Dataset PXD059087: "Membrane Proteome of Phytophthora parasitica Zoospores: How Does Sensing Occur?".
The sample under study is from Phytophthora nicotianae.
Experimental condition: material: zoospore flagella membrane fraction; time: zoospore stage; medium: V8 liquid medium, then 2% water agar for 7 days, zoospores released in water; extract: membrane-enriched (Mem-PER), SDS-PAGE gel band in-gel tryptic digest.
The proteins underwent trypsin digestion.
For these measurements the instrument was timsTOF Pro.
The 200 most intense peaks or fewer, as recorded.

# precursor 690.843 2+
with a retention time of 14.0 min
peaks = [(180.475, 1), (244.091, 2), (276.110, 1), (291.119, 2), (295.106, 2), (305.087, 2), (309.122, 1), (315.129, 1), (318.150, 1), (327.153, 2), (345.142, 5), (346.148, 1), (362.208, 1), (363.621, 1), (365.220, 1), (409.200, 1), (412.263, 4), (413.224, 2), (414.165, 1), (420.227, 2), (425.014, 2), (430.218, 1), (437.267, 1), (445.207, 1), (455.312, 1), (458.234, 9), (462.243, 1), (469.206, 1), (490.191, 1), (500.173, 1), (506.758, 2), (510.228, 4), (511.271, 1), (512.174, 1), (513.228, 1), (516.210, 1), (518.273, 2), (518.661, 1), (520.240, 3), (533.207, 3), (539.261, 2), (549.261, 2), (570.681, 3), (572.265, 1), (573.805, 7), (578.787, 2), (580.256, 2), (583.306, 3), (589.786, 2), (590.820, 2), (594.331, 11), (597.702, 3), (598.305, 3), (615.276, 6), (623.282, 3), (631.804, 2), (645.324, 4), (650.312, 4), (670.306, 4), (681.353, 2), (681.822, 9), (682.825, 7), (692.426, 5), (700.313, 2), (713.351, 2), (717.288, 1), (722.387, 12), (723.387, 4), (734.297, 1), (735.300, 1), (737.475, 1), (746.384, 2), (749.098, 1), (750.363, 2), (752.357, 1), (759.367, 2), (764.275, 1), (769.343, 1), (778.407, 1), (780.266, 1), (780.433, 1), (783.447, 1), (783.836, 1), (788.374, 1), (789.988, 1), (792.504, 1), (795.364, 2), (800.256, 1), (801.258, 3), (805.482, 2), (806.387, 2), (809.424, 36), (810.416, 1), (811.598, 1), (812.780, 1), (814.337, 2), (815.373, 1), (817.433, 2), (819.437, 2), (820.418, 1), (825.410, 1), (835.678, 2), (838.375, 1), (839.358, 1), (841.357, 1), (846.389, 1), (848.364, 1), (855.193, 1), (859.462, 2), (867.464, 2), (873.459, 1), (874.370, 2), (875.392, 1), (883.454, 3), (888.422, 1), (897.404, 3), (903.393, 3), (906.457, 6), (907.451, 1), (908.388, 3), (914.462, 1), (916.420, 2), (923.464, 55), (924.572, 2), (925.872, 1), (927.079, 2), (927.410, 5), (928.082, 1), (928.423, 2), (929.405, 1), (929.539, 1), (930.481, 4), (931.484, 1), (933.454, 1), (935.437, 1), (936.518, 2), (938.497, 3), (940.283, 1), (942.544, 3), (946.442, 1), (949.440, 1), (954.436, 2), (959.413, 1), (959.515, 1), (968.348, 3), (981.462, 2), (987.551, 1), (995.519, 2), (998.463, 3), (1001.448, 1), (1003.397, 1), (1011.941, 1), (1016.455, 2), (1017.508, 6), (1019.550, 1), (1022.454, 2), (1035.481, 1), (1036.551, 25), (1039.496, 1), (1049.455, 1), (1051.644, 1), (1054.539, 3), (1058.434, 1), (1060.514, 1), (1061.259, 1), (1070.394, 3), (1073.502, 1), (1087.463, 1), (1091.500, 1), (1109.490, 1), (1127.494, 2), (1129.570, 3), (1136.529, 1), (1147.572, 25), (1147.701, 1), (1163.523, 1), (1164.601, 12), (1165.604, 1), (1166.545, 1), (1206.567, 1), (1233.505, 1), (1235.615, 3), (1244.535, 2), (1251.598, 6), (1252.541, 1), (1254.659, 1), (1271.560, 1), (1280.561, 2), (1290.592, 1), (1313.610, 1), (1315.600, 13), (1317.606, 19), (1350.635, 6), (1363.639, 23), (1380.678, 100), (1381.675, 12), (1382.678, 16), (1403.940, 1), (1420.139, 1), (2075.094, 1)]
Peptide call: TDQLNSQSAAFAK (99%)
PTMs: none; Molecular formula: C58H93N17O22; Share of listed intensity explained: 50%; Precursor neutral mass: 1379.671 Da
Annotation: 365.220 -> y3, 594.331 -> y6, 722.387 -> y7, 809.424 -> y8, 923.464 -> y9, 462.243 -> y9²⁺, 1036.551 -> y10, 1164.601 -> y11, 345.142 -> b3, 458.234 -> b4, 572.265 -> b5, 1016.455 -> b10, 1163.523 -> b11, 1147.572 -> y11-NH3, 573.805 -> y11-H2O²⁺, 631.804 -> y12-NH3²⁺, 769.343 -> b7-H2O, 927.410 -> b9-H2O, 998.463 -> b10-H2O, 1380.678 -> parent, 346.148 -> b3 iso1, 723.387 -> y7 iso1, 1165.604 -> y11 iso1, 1381.675 -> parent iso1, 1382.678 -> parent iso2
Probably co-isolated: GAADAGLDIPHSEK (2+), giving 315.129 -> b4, 825.410 -> y7, 938.497 -> y8, 995.519 -> y9